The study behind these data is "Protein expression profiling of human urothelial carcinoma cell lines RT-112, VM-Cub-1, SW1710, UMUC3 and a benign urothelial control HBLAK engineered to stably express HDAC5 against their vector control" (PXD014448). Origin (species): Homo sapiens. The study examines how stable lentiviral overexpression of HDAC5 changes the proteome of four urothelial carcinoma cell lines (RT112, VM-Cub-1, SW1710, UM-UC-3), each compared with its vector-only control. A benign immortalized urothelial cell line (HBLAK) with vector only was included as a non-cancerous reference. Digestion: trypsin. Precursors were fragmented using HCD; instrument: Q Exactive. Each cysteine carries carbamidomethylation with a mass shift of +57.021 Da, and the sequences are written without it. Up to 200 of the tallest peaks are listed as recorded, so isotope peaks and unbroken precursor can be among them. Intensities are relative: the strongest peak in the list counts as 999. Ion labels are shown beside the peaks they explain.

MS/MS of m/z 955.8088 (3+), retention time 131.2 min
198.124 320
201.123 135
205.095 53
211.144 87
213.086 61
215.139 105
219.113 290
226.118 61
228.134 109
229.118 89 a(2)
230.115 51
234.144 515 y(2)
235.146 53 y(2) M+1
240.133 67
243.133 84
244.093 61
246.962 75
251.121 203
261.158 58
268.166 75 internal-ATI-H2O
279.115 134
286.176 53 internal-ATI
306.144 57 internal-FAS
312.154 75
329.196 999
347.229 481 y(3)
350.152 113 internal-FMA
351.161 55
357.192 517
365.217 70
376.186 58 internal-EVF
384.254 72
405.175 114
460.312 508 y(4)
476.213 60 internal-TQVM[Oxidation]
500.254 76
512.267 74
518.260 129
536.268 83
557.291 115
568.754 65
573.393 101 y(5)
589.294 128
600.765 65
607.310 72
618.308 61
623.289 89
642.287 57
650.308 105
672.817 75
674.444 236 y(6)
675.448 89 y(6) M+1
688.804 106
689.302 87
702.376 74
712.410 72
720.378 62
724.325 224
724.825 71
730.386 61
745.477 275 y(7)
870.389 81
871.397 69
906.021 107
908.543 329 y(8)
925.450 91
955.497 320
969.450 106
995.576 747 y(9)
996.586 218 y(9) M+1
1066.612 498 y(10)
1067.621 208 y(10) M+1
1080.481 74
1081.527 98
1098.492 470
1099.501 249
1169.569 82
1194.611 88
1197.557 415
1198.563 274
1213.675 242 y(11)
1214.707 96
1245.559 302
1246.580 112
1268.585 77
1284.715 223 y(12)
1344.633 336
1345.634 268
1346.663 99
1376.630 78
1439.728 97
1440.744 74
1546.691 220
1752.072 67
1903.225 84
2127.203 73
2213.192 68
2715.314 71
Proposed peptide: [Acetyl]-VDLTQVM[Oxidation]DDEVFMAFASYATIILSK
Assignment confidence: tentative, 55%
Other contenders: [Acetyl]-VDLTQVMDDEVFM[Oxidation]AFASYATIILSK [speculative, 35%]
The site of the modification is ambiguous.
Protein's organism: Homo sapiens
Measured neutral mass: 2864.405 Da